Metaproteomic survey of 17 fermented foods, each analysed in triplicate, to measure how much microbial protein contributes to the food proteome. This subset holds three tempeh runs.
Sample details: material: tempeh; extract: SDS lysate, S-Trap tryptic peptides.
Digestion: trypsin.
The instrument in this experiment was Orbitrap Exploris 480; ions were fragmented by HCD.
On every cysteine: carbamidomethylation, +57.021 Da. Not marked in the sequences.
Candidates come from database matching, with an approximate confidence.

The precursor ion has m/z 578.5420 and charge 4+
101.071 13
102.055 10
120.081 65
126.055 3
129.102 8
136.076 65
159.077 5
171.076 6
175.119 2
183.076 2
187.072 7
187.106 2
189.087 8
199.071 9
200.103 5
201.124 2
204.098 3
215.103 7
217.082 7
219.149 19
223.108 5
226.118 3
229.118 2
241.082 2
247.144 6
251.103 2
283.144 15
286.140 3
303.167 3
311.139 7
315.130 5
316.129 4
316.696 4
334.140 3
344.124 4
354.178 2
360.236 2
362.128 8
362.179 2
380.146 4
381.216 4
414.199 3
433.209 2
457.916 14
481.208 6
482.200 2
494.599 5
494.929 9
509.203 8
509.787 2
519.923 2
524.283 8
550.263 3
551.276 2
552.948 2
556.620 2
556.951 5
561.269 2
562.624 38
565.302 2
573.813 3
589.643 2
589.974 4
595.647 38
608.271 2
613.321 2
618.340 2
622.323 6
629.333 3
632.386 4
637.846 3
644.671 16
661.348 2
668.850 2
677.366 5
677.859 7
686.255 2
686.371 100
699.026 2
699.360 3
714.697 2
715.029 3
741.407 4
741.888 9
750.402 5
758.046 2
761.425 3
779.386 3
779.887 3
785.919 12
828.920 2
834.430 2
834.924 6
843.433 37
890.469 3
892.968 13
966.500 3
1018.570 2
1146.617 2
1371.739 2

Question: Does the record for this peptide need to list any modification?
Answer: No, none to report.

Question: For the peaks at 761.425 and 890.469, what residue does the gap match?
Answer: Peak-to-peak difference 129.044; matches glutamate (E), residue mass 129.043.

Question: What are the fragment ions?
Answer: {"101.071": "immonium Q", "102.055": "a1+", "120.081": "immonium F", "129.102": "y1-H2O+", "136.076": "immonium Y", "159.077": "int DA-CO", "187.072": "int DA", "187.106": "int VD-CO", "189.087": "a2+", "199.071": "b2-H2O+", "200.103": "int AQ", "215.103": "int VD", "217.082": "b2+", "219.149": "int FV-CO", "223.108": "int SY-CO", "226.118": "int QP", "247.144": "int FV", "251.103": "int SY", "283.144": "int YF-CO", "286.140": "int VDA", "311.139": "int YF", "315.130": "int DAQ", "316.696": "y6++", "354.178": "int QPQ", "360.236": "y3+", "380.146": "b3+", "381.216": "y7++", "414.199": "int VDAQ", "433.209": "int FVDA", "457.916": "y12+++", "509.203": "b4-H2O+", "509.787": "y9++", "524.283": "y14+++", "562.624": "y15+++", "565.302": "y10-NH3++", "573.813": "y10++", "595.647": "y16+++", "608.271": "b5-H2O+", "629.333": "y11-NH3++", "632.386": "y6+", "637.846": "y11++", "644.671": "y17+++", "677.366": "y12-H2O++", "677.859": "y12-NH3++", "686.371": "y12++", "699.026": "y18+++", "699.360": "y18+++ iso1", "741.888": "y13-NH3++", "750.402": "y13++", "761.425": "y7+", "785.919": "y14++", "834.430": "y15-H2O++", "834.924": "y15-NH3++", "843.433": "y15++", "890.469": "y8+", "892.968": "y16++", "966.500": "y17++", "1018.570": "y9+", "1146.617": "y10+", "1371.739": "y12+"}

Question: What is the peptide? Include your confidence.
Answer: ESYFVDAQPQQKEEGSKGRK [99%]

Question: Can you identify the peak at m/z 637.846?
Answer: The signal at m/z 637.846 corresponds to y11++, namely the last 11 residues (QQKEEGSKGRK), charge 2+.

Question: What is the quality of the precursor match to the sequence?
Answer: Calculation gives m/z 578.5383, hence an error of +6.4 ppm.

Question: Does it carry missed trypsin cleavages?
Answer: It contains 3, located after K12, K17 and R19.

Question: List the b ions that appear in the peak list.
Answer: b2 and b3.